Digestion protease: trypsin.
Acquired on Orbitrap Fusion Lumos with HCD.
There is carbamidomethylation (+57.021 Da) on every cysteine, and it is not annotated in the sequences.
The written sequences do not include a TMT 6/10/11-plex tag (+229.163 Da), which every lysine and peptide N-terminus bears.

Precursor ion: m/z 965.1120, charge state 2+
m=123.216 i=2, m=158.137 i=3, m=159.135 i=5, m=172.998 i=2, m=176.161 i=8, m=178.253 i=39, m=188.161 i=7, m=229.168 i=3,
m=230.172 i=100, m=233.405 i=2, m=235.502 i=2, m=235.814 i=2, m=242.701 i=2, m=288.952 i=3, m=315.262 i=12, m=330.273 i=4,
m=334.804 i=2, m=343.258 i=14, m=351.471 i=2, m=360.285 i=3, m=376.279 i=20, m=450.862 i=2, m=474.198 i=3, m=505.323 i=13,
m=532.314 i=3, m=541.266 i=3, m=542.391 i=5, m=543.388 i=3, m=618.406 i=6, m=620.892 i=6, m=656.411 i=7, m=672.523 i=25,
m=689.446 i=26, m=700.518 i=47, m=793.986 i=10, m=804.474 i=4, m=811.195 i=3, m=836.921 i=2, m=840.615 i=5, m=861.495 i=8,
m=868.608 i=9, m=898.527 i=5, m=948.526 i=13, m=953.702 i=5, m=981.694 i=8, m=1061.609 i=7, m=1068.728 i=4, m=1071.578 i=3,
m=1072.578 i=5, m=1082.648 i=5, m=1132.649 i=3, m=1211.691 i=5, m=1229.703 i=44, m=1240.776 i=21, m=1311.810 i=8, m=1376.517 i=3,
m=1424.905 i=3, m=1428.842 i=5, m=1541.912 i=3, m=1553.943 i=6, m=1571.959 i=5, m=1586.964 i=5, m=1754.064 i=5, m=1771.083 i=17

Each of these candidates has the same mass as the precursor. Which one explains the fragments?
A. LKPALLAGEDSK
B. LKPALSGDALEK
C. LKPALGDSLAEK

B, sequence LKPALSGDALEK.

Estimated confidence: confident
Assignments:
376.279	y_1
505.323	y_2
618.406	y_3
689.446	y_4
804.474	y_5
861.495	y_6
948.526	y_7
1061.609	y_8
1132.649	y_9
1229.703	y_10
1586.964	y_11
793.986	y_11++
343.258	b_1
700.518	b_2
868.608	b_4
981.694	b_5
1068.728	b_6
1240.776	b_8
620.892	b_8++
1311.810	b_9
656.411	b_9++
1424.905	b_10
1553.943	b_11
1211.691	y_10-H2O
315.262	a_1
672.523	a_2
840.615	a_4
953.702	a_5
541.266	internal-PALSGD
230.172	cleaved tag